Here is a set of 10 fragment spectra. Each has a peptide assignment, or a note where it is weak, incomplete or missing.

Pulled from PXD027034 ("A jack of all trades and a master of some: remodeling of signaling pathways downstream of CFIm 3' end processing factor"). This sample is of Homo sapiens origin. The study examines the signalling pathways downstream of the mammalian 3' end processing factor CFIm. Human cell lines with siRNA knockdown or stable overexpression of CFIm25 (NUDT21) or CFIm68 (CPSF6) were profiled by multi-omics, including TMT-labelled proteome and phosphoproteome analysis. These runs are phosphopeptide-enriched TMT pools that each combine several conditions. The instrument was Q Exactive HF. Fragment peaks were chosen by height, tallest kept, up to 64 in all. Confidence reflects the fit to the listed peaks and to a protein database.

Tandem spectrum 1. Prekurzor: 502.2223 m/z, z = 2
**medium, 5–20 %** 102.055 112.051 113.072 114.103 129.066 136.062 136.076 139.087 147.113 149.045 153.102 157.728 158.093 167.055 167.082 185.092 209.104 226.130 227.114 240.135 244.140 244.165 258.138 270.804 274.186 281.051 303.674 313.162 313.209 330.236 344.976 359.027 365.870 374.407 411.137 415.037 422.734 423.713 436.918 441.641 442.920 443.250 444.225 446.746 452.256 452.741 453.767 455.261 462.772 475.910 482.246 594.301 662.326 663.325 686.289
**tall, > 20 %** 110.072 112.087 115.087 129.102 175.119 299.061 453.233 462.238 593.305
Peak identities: no assignments
Proposed sequence: no peptide assigned

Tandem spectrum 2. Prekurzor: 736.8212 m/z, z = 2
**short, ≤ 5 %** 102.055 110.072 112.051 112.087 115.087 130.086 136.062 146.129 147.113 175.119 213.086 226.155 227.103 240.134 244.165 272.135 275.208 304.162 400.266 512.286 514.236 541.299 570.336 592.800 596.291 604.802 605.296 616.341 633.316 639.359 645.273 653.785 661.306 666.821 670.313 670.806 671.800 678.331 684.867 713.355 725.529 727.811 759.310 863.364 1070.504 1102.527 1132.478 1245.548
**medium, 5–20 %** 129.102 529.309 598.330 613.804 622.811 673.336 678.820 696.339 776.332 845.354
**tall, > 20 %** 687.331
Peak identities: no assignments
Proposed sequence: not identified

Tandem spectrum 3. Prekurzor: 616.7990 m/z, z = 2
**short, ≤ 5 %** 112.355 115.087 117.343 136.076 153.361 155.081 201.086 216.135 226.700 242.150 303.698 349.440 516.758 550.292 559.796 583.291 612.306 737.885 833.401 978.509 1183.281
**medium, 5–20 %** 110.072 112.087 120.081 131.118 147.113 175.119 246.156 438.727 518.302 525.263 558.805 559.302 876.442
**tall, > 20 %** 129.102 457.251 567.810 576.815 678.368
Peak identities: no assignments
Proposed sequence: not identified

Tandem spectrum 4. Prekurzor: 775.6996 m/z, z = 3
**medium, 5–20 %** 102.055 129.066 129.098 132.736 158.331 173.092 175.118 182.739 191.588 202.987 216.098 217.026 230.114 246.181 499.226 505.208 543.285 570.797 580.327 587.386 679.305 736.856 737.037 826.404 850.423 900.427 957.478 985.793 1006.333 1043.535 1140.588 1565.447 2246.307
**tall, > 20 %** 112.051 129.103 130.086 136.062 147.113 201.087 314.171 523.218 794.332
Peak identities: no assignments
Proposed sequence: unidentified

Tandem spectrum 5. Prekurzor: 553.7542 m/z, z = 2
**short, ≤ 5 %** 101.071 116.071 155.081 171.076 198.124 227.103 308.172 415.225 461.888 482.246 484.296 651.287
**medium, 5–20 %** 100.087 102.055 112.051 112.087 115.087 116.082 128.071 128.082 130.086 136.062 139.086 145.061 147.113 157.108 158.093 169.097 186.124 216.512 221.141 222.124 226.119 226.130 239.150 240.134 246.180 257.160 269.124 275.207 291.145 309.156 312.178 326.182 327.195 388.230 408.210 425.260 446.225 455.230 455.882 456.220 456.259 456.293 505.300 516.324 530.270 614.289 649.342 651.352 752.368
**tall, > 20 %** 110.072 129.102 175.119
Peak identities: no assignments
Proposed sequence: not identified

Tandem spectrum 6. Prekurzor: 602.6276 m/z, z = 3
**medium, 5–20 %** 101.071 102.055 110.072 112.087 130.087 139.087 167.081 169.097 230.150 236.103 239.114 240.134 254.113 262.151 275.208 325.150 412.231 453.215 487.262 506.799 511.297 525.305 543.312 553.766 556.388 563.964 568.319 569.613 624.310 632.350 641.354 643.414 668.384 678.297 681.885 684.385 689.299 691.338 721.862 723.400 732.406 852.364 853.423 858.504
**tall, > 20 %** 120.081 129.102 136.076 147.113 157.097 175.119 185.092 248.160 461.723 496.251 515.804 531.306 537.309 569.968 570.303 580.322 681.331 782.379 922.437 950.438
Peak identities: no assignments
Proposed sequence: no reliable match

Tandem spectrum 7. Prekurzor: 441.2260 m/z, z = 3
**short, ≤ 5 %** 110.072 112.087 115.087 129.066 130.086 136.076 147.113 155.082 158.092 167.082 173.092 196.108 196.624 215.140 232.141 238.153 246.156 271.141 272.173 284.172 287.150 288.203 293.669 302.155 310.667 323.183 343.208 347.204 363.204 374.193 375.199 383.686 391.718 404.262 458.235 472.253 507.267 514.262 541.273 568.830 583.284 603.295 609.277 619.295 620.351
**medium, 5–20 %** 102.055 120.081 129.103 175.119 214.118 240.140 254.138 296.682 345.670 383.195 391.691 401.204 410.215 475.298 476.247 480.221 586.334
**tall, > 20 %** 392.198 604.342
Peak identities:
147.113 → y1
404.262 → y3
475.298 → y4
238.153 → y4²⁺
604.342 → y5
129.103 → y1-H2O
130.086 → y1-NH3
586.334 → y5-H2O
293.669 → y5-H2O²⁺
568.830 → y10-H3PO4²⁺
167.082 → b2-H2O
323.183 → b3-H2O
410.215 → b4-H3PO4
507.267 → b5-H3PO4
254.138 → b5-H3PO4²⁺
620.351 → b6-H3PO4
375.199 → b7-H3PO4²⁺
458.235 → EATR internal
102.055 → imm(E)
112.087 → imm(R-NH3)
Proposed sequence: SPRS[+79.9663]PLEATRK
Reliability: 0.50
Could also be: S[+79.9663]PRSPLEATRK (confidence 0.45)
These differ only in where the modification sits.

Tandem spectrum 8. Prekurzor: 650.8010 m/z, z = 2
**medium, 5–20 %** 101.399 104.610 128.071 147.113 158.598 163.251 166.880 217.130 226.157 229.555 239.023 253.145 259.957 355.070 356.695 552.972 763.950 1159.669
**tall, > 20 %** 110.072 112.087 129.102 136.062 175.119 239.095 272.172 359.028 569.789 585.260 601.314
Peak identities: no assignments
Proposed sequence: none found

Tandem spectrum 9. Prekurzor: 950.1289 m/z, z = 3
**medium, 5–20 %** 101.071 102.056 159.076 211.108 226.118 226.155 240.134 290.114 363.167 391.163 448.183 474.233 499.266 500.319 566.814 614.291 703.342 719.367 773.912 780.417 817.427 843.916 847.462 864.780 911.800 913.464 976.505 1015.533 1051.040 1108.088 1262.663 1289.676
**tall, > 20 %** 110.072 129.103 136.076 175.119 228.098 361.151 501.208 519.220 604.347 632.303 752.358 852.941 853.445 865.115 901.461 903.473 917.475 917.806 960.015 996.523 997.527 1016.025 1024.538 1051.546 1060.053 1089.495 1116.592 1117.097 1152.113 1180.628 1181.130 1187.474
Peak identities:
175.119 → y1
604.347 → y6
719.367 → y7
847.462 → y8
976.505 → y9
1289.676 → y12
773.912 → y14²⁺
817.427 → y15²⁺
852.941 → y16²⁺
903.473 → y17²⁺
960.015 → y18²⁺
1024.538 → y19²⁺
1060.053 → y20²⁺
1116.592 → y21²⁺
1152.113 → y22²⁺
1180.628 → y23²⁺
159.076 → b2
1015.533 → y19-H2O²⁺
1016.025 → y19-NH3²⁺
1051.040 → y20-H2O²⁺
1051.546 → y20-NH3²⁺
1108.088 → y21-NH3²⁺
228.098 → b3-H3PO4
391.163 → b4-H3PO4
448.183 → b5-H3PO4
519.220 → b6-H3PO4
632.303 → b7-H3PO4
703.342 → b8-H3PO4
917.475 → p-H3PO4³⁺
101.071 → imm(Q)
102.056 → imm(E)
136.076 → imm(Y)
853.445 → y16²⁺ isotope
917.806 → p-H3PO4³⁺ isotope
1117.097 → y21²⁺ isotope
1181.130 → y23²⁺ isotope
Proposed sequence: TGS[+79.9663]YGALAEITASKEGQKEKDTAGVTR
Reliability: 0.85
Could also be: T[+79.9663]GSYGALAEITASKEGQKEKDTAGVTR (confidence 0.15)
These differ only in where the modification sits.
Mods: phosphorylation on S3
Calculated monoisotopic mass: 2847.3651 Da
Order taken from the database: T1-G2, S3-Y4, K14-E15, G16-K18, T22-T26

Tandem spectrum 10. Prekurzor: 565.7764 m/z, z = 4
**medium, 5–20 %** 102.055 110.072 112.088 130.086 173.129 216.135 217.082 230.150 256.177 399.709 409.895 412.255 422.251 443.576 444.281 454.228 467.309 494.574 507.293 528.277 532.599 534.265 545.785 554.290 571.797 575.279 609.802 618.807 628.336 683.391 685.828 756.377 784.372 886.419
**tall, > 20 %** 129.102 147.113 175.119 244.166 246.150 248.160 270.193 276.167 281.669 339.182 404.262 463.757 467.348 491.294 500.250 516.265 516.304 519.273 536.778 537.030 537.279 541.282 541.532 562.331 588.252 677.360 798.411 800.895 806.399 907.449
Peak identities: no assignments
Proposed sequence: no confident match